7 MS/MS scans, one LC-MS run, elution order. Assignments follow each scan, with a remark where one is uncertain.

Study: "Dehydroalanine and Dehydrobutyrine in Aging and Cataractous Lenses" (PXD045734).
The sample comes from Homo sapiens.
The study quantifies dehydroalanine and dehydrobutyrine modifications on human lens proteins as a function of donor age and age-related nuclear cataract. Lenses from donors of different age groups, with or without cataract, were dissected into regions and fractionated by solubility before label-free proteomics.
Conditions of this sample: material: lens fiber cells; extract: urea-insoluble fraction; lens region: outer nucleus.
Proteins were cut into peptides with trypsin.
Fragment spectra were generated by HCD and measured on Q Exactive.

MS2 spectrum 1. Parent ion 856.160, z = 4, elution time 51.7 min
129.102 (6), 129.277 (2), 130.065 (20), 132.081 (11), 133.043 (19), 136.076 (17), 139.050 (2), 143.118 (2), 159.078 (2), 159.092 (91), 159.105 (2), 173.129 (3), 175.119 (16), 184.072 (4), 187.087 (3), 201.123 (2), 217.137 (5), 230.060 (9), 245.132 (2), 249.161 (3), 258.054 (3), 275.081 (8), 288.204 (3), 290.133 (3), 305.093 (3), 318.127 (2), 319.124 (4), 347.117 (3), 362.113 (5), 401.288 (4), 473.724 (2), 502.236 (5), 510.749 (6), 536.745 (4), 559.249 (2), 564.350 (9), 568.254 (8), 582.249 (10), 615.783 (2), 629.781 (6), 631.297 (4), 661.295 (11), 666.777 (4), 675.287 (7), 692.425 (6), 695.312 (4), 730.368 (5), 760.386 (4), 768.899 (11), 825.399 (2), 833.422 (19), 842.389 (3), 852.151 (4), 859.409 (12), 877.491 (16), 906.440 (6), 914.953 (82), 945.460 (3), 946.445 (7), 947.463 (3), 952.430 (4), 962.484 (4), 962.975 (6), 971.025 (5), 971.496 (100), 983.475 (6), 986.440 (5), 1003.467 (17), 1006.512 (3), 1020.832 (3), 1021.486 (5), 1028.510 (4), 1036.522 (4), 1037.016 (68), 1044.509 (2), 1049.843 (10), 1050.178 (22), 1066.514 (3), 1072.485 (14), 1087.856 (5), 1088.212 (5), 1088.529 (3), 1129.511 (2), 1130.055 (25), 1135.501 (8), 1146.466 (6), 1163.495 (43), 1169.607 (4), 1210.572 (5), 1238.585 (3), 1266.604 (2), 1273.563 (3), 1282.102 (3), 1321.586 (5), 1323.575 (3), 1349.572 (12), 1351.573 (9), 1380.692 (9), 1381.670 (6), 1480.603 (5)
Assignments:
m/z 133.043: a1+
m/z 136.076: imm(Y)
m/z 159.092: imm(W)
m/z 173.129: int. SI-CO
m/z 175.119: y1+
m/z 201.123: int. SI
m/z 217.137: int. ML-CO
m/z 245.132: int. ML
m/z 258.054: b2-NH3+
m/z 275.081: b2+
m/z 288.204: y2+
m/z 290.133: int. WM-CO
m/z 305.093: int. SGC[+57.0215]
m/z 318.127: int. WM
m/z 319.124: int. C[+57.0215]W-CO
m/z 347.117: int. C[+57.0215]W
m/z 362.113: b3+
m/z 401.288: y3+
m/z 473.724: b8++
m/z 502.236: b9++
m/z 564.350: y4+
m/z 582.249: b10++
m/z 631.297: b5+
m/z 666.777: b11-NH3++
m/z 675.287: b11++
m/z 730.368: b6+
m/z 760.386: y12-NH3++
m/z 768.899: y12++
m/z 833.422: y13++
m/z 842.389: b7-NH3+
m/z 859.409: b7+
m/z 877.491: y7+
m/z 906.440: y14-NH3++
m/z 914.953: y14++
m/z 946.445: b8+
m/z 962.484: y15-H2O++
m/z 962.975: y15-NH3++
m/z 971.496: y15++
m/z 986.440: b9-NH3+
m/z 1003.467: b9+
m/z 1020.832: y24+++
m/z 1028.510: y16-NH3++
m/z 1037.016: y16++
m/z 1049.843: y25+++
m/z 1050.178: y25+++ iso1
m/z 1087.856: y26+++
m/z 1130.055: y17++
m/z 1135.501: a10+
m/z 1146.466: b10-NH3+
m/z 1163.495: b10+
m/z 1238.585: y19++
m/z 1266.604: y10-NH3+
m/z 1282.102: y20++
m/z 1321.586: a11+
m/z 1349.572: b11+
m/z 1380.692: y11+
m/z 1480.603: b12+
Putative peptide: C[+57.0215]NSIRVESGC[+57.0215]WMLYERPNYQ[+0.9840]GQQYLLR - 0.60; alternatively C[+57.0215]NSIRVESGC[+57.0215]WMLYERPN[+0.9840]YQGQQYLLR - 0.35
The doubt is over which residue is modified.
Taxon: Homo sapiens

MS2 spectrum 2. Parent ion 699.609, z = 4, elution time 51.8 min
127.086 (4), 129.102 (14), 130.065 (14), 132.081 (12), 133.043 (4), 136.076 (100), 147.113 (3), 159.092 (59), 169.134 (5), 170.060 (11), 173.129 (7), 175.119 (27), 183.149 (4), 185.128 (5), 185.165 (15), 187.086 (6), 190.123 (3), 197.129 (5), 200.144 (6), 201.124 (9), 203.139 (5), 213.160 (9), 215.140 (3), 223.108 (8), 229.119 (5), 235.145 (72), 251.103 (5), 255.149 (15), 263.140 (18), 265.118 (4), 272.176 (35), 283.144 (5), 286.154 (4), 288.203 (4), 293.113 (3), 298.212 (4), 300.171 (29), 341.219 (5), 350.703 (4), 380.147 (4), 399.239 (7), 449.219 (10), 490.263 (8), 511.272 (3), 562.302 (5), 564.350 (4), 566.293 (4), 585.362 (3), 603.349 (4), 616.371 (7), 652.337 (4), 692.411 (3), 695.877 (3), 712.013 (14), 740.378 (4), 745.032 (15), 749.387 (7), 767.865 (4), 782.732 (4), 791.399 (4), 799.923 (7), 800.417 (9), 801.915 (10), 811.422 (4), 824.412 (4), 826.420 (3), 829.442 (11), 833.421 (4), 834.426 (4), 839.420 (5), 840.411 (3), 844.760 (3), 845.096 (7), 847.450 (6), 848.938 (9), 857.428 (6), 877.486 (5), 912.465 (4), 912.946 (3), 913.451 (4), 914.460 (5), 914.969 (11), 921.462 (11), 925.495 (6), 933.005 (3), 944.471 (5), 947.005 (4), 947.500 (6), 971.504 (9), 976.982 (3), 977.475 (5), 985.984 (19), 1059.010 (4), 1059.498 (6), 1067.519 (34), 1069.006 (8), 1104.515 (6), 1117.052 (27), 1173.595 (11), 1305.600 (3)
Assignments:
m/z 133.043: imm(C(cam))
m/z 136.076: imm(Y)
m/z 159.092: imm(W)
m/z 173.129: int. LS-CO
m/z 175.119: y1+
m/z 185.165: int. LV-CO
m/z 201.124: int. LS
m/z 213.160: int. LV
m/z 235.145: a2+
m/z 263.140: b2+
m/z 265.118: int. YE-CO
m/z 272.176: int. WL-CO
m/z 286.154: int. VW
m/z 293.113: int. YE
m/z 300.171: int. WL
m/z 350.703: y6++
m/z 399.239: int. VWL
m/z 449.219: b3+
m/z 490.263: y4+
m/z 562.302: b4+
m/z 603.349: y5+
m/z 712.013: y17+++
m/z 745.032: y18+++
m/z 782.732: y19+++
m/z 799.923: y13++
m/z 829.442: y7+
m/z 844.760: y20+++
m/z 845.096: y20+++ iso1
m/z 857.428: y14++
m/z 912.465: y15-H2O++
m/z 912.946: y15-NH3++
m/z 913.451: y15-NH3++ iso1
m/z 921.462: y15++
m/z 944.471: y8+
m/z 976.982: y16-H2O++
m/z 977.475: y16-NH3++
m/z 985.984: y16++
m/z 1059.010: y17-NH3++
m/z 1067.519: y17++
m/z 1117.052: y18++
m/z 1173.595: y19++
Putative peptide: YVWLVYEQDRPLKC[+57.0215]DEPILSN[+0.9840]R picked at isotope +1 - 0.90
Theoretical neutral mass: 2793.3796 Da
Share of listed intensity explained: 65%
Taxon: Homo sapiens
Stretches of unproven order: Y1-V2, R10-C14, L19-N21

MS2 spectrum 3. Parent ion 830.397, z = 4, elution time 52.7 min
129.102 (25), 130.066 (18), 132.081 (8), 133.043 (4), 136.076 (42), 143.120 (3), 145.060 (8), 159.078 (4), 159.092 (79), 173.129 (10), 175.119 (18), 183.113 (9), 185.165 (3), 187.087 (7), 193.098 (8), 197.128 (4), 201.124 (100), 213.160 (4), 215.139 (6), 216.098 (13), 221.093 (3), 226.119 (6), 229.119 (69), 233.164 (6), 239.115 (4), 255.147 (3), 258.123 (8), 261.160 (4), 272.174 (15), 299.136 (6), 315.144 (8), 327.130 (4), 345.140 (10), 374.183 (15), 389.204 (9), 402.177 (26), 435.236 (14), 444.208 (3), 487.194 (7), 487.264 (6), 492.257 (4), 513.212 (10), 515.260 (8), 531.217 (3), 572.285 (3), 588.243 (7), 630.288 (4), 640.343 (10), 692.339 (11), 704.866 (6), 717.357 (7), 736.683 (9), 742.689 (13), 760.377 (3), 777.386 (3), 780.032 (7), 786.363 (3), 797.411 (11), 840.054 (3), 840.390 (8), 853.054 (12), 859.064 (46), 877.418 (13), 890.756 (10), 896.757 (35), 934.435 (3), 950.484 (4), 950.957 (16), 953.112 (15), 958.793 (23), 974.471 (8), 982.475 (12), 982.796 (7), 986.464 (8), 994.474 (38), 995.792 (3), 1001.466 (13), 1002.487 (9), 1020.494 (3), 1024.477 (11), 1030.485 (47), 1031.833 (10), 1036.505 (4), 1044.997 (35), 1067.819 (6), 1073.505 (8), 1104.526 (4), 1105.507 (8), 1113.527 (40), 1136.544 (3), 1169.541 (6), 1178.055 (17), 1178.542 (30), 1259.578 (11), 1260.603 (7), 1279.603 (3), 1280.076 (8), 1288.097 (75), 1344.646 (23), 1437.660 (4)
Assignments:
m/z 133.043: imm(C(cam))
m/z 136.076: imm(Y)
m/z 145.060: int. SG
m/z 159.092: imm(W)
m/z 175.119: y1+
m/z 193.098: int. GY-CO
m/z 201.124: a2+
m/z 216.098: int. SGA
m/z 221.093: int. GY
m/z 229.119: b2+
m/z 233.164: int. FI-CO
m/z 239.115: int. HT
m/z 255.147: y2-NH3+
m/z 258.123: int. AW
m/z 261.160: int. FI
m/z 272.174: y2+
m/z 315.144: int. GAW
m/z 345.140: int. ESGA
m/z 389.204: y6++
m/z 402.177: int. SGAW
m/z 435.236: y3+
m/z 444.208: b5+
m/z 487.194: int. GYEH
m/z 531.217: int. YEHT
m/z 630.288: b6+
m/z 640.343: y10++
m/z 704.866: y11++
m/z 742.689: y18+++
m/z 760.377: y6-NH3+
m/z 777.386: y6+
m/z 797.411: y13++
m/z 840.054: y20+++
m/z 840.390: y20+++ iso1
m/z 859.064: y21+++
m/z 877.418: y14++
m/z 896.757: y22+++
m/z 950.957: y15++
m/z 958.793: y23+++
m/z 982.475: y24+++
m/z 994.474: y16++
m/z 1001.466: y25+++
m/z 1002.487: y8-NH3+
m/z 1030.485: y26+++
m/z 1044.997: y17++
m/z 1073.505: y27+++
m/z 1104.526: y18-H2O++
m/z 1113.527: y18++
m/z 1169.541: y19-NH3++
m/z 1178.055: y19++
m/z 1259.578: y20++
m/z 1288.097: y21++
m/z 1344.646: y22++
m/z 1437.660: y23++
Putative peptide: VESGAWIGYEHTSFC[+57.0215]GQQ[+0.9840]FILERGEYPR picked at isotope +1 - 0.85
Theoretical neutral mass: 3316.5248 Da
Share of listed intensity explained: 73%
Taxon: Homo sapiens
Stretches of unproven order: G16-Q17, F19-E22, R23-E25

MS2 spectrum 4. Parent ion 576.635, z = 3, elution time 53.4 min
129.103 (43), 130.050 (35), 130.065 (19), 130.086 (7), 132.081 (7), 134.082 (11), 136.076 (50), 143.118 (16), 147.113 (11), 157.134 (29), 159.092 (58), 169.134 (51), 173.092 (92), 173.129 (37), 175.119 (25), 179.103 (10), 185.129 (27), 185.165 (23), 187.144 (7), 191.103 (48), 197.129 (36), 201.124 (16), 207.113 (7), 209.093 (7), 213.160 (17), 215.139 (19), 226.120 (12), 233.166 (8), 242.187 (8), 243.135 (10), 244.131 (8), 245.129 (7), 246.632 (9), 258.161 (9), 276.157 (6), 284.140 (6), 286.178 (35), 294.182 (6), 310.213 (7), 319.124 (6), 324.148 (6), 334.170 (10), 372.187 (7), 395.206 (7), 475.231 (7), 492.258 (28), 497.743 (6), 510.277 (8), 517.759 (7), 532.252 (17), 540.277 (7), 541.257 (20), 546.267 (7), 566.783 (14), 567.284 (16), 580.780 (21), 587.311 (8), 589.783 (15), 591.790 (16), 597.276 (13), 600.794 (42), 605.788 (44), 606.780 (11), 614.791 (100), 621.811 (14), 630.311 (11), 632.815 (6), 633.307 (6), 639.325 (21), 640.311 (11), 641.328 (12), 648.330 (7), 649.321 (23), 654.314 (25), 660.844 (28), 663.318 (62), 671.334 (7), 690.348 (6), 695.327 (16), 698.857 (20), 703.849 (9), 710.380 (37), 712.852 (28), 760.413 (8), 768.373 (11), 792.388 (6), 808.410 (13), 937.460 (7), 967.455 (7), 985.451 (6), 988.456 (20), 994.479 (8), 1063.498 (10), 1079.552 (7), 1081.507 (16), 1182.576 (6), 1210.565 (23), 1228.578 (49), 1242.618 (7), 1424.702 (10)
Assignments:
m/z 159.092: imm(W)
m/z 173.092: y2-H2O+
m/z 191.103: y2+
m/z 226.120: b2-H2O+
m/z 244.131: b2+
m/z 286.178: y3-H2O+
m/z 310.213: int. PVL
m/z 372.187: b3+
m/z 497.743: b8++
m/z 532.252: b9-H2O++
m/z 541.257: b9++
m/z 605.788: b10-H2O++
m/z 614.791: b10++
m/z 654.314: b11-H2O++
m/z 663.318: b11++
m/z 695.327: b5+
m/z 703.849: b12-H2O++
m/z 712.852: b12++
m/z 808.410: b6+
m/z 937.460: b7+
m/z 994.479: b8+
m/z 1063.498: b9-H2O+
m/z 1081.507: b9+
m/z 1210.565: b10-H2O+
m/z 1228.578: b10+
m/z 1424.702: b12+
Putative peptide: DKQWHLEGSFPVLAT - 0.99
Theoretical neutral mass: 1726.8679 Da
Share of listed intensity explained: 40%
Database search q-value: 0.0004
Taxon: Homo sapiens
Specificity: one end was not made by the enzyme
Stretches of unproven order: D1-K2, W4-H5, A14-T15

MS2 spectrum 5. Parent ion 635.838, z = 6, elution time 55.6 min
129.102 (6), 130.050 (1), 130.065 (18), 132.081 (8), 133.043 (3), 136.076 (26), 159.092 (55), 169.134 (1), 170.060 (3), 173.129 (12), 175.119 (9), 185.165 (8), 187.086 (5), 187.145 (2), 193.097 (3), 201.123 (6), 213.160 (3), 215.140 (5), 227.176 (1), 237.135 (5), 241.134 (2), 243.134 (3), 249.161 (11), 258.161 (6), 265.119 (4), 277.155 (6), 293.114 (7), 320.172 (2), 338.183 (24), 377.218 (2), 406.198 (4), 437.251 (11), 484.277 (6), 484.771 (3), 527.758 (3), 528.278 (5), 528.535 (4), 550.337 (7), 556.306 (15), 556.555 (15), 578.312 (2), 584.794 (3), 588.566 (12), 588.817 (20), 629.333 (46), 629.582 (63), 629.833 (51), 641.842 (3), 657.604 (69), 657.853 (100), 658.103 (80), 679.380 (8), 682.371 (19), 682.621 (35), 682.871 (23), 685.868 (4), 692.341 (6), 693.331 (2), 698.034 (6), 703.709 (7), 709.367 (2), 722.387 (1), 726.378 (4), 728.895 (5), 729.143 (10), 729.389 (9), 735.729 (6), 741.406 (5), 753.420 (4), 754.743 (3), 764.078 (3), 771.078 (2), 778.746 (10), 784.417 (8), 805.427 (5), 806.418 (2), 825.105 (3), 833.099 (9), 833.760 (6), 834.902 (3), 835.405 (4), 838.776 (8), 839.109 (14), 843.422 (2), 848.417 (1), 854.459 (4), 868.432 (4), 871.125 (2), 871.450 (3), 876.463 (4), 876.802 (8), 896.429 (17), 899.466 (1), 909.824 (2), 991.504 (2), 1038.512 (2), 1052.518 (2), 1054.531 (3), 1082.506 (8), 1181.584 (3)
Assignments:
m/z 133.043: imm(C(cam))
m/z 136.076: imm(Y)
m/z 159.092: imm(W)
m/z 173.129: a2+
m/z 175.119: y1+
m/z 201.123: b2+
m/z 320.172: b3-H2O+
m/z 338.183: b3+
m/z 406.198: int. LYE
m/z 437.251: b4+
m/z 550.337: b5+
m/z 679.380: b6+
m/z 692.341: y5+
m/z 703.709: y16+++
m/z 741.406: y17+++
m/z 784.417: y18+++
m/z 838.776: y19+++
m/z 839.109: y19+++ iso1
m/z 868.432: a8+
m/z 876.463: y20+++
m/z 876.802: y20+++ iso1
m/z 896.429: b8+
m/z 1082.506: b9+
m/z 1181.584: b10+
Putative peptide: SLHVLEGC[+57.0215]WVLYELPNYRGRQYLLRPQEYR picked at isotope +2 - 0.85
Theoretical neutral mass: 3806.9468 Da
Share of listed intensity explained: 24%
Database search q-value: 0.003
Taxon: Homo sapiens
Stretches of unproven order: S1-L2, G7-C8, P15-R25, P26-Y29

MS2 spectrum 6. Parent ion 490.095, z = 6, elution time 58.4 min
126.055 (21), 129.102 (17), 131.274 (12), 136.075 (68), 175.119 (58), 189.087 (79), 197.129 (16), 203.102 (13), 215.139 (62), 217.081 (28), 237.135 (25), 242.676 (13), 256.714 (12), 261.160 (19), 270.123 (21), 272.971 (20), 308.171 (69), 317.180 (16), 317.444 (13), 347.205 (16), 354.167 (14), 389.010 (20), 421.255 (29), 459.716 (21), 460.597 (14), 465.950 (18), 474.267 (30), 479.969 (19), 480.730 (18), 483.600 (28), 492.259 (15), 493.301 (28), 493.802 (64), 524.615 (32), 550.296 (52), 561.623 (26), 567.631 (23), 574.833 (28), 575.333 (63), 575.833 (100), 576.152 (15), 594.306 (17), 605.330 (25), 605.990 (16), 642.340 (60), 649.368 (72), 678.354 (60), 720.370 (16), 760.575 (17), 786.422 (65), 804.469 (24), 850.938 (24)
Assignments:
m/z 175.119: y1+
m/z 237.135: b2+
m/z 308.171: b3+
m/z 347.205: y3+
m/z 421.255: b4+
m/z 524.615: y13+++
m/z 550.296: b5+
m/z 567.631: y14+++
m/z 605.330: y15+++
m/z 678.354: b6+
m/z 786.422: y13++
m/z 804.469: y7+
m/z 850.938: y14++
Putative peptide: VHALEQVSQELETQ[+0.9840]LRMHLESKATR picked at isotope +1 - 0.85
Theoretical neutral mass: 2933.5029 Da
Share of listed intensity explained: 30%
Taxon: Homo sapiens
Stretches of unproven order: V1-H2, V7-E10, T13-H18, L19-K22, A23-T24

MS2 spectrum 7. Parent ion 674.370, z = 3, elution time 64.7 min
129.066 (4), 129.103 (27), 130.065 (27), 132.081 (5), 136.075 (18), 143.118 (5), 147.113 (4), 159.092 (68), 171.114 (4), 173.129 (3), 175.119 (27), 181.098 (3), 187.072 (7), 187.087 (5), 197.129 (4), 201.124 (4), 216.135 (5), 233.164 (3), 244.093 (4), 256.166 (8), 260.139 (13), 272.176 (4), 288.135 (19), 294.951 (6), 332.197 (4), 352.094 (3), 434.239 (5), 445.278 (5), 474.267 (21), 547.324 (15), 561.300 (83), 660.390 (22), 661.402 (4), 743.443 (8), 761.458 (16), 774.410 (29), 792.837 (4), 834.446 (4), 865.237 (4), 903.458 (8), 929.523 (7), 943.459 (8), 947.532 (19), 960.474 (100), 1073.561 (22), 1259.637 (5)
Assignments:
m/z 143.118: int. IG-CO
m/z 159.092: imm(W)
m/z 171.114: int. IG
m/z 175.119: y1+
m/z 187.072: int. GE
m/z 216.135: b2+
m/z 244.093: int. EN
m/z 260.139: int. TW-CO
m/z 288.135: int. TW
m/z 332.197: int. FAL
m/z 434.239: b4+
m/z 474.267: y4+
m/z 547.324: b5+
m/z 561.300: y5+
m/z 743.443: b7-H2O+
m/z 761.458: b7+
m/z 774.410: y7+
m/z 903.458: y8+
m/z 929.523: b8-H2O+
m/z 947.532: b8+
m/z 960.474: y9+
m/z 1073.561: y10+
m/z 1259.637: y11+
Putative peptide: SKFALITWIGENVSGLQ[+0.9840]R picked at isotope +1 - 0.90
Theoretical neutral mass: 2019.0789 Da
Share of listed intensity explained: 73%
Taxon: Homo sapiens
Stretches of unproven order: S1-K2, F3-A4, I6-T7, N12-V13, G15-Q17